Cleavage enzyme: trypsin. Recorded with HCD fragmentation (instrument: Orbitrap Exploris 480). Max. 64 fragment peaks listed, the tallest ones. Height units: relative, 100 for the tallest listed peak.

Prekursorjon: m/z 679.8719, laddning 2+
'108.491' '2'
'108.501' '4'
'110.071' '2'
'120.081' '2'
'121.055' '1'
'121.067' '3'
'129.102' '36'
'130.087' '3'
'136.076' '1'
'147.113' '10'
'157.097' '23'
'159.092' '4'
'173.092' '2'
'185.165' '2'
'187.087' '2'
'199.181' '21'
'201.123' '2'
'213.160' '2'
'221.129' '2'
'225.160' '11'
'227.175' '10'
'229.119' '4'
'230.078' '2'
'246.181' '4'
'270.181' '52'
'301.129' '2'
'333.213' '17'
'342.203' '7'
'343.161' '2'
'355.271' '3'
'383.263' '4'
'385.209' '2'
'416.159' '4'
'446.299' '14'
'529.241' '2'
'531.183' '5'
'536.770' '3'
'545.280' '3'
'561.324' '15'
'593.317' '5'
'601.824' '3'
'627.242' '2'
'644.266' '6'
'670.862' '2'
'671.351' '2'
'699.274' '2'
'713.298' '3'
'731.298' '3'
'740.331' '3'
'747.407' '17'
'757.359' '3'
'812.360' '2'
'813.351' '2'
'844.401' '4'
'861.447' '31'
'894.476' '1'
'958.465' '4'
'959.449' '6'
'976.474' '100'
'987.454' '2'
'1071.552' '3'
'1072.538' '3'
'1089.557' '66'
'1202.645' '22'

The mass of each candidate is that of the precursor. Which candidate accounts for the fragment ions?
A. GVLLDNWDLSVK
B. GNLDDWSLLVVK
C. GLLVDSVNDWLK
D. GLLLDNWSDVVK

Answer: A
Per candidate, the matched b and y ions number 15 for A, 2 for B, 4 for C and 2 for D.

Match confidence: 0.99
Labelled peaks: y(8)+ at 976.474; y(9)+ at 1089.557; b(3)+ at 270.181; a(2)+ at 129.102; y(7)+ at 861.447; b(2)+ at 157.097; y(10)+ at 1202.645; internal LL-CO at 199.181; y(3)+ at 333.213; y(6)+ at 747.407; y(5)+ at 561.324; y(4)+ at 446.299; internal LL at 227.175; y(1)+ at 147.113; internal LLD at 342.203; y(8)-NH3+ at 959.449; internal DNWD at 531.183; y(10)-NH3++ at 593.317; y(2)+ at 246.181; internal DNW at 416.159; b(4)+ at 383.263; internal LD at 229.119; y(8)-H2O+ at 958.465; imm. W at 159.092; y(1)-NH3+ at 130.087; y(9)-NH3+ at 1072.538; y(10)++ at 601.824; a(4)+ at 355.271; y(9)++ at 545.280; y(9)-H2O+ at 1071.552; y(9)-NH3++ at 536.770; internal LDN at 343.161; internal LS at 201.123; internal LDNW at 529.241; p-H2O++ at 670.862; internal DN at 230.078; internal VL-CO at 185.165; internal VL at 213.160; internal NW at 301.129; p-NH3++ at 671.351